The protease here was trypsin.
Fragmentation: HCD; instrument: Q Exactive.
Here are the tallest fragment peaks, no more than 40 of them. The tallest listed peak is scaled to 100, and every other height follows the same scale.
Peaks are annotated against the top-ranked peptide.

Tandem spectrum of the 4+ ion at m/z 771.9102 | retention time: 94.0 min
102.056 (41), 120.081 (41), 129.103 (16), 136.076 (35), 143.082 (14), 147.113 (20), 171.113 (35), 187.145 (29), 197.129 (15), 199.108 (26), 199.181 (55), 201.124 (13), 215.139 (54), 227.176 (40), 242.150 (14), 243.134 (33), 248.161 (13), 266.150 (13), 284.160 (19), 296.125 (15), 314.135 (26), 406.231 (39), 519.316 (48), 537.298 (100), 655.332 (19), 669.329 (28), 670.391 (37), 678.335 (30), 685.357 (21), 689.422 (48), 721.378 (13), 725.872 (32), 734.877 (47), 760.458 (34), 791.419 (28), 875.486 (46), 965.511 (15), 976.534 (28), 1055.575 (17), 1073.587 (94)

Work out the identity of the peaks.
147.113 = y1+, 248.161 = y2+, 406.231 = y4+, 519.316 = y5+, 689.422 = y7+, 760.458 = y8+, 875.486 = y9+, 976.534 = y10+, 1073.587 = y11+, 537.298 = y11++, 243.134 = b2+, 678.335 = b10++, 734.877 = b11++, 791.419 = b12++, 129.103 = y1-H2O+, 1055.575 = y11-H2O+, 669.329 = b10-H2O++, 725.872 = b11-H2O++, 102.056 = a1+, 215.139 = a2+, 171.113 = internal-GI, 199.108 = internal-PT, 199.181 = internal-IL-CO, 201.124 = internal-LS, 227.176 = internal-IL, 242.150 = internal-AGI, 296.125 = internal-PTD-H2O, 314.135 = internal-PTD, 136.076 = imm. Y

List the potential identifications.
1) EIDK[GG]NDHLYILLSTLEPTDAGILGTTK (almost certain)

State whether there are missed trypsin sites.
Missed cleavages: none.